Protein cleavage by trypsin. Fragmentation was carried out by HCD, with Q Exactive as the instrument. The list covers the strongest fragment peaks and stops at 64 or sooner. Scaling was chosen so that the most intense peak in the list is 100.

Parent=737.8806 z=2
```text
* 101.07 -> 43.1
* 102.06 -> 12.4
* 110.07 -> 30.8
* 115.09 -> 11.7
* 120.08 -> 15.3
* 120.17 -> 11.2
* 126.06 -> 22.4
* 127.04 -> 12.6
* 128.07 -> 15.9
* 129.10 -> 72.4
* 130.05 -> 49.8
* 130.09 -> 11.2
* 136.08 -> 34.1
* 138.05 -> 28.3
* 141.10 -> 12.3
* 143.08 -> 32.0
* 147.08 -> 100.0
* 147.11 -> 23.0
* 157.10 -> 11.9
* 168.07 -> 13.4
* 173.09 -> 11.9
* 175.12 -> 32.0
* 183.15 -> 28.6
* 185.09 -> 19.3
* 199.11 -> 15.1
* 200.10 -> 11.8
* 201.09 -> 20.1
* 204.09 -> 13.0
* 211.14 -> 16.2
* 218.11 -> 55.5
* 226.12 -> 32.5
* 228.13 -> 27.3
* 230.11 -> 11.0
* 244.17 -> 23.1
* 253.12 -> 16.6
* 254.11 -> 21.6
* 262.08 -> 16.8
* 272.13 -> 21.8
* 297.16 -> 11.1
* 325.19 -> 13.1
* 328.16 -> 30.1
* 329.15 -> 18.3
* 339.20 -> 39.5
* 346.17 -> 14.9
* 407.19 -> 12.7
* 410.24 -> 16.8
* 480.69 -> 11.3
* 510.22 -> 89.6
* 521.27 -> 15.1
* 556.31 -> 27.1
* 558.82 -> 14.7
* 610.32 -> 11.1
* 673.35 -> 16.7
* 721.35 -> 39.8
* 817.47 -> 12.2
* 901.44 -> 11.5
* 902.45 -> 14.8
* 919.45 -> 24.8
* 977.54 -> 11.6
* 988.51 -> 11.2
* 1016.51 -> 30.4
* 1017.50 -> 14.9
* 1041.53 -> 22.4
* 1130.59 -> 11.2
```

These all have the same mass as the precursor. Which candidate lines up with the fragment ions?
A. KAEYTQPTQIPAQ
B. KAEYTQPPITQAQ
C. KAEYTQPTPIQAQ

It is C, KAEYTQPTPIQAQ. Count the b and y ions that match: 5 for A, 4 for B and 7 for C.

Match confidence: firm, 99%
Annotated peaks:
ion	m/z
y1	147.08
y2	218.11
y1-NH3	130.05
Q immonium	101.07
b6	721.35
int PIQ	339.20
Y immonium	136.08
b9	1016.51
y3-H2O	328.16
y5	556.31
b8	919.45
y2-NH3	201.09
y3-NH3	329.15
int PIQA	410.24
y3	346.17
E immonium	102.06
y2-H2O	200.10
b8-H2O	901.44
a9	988.51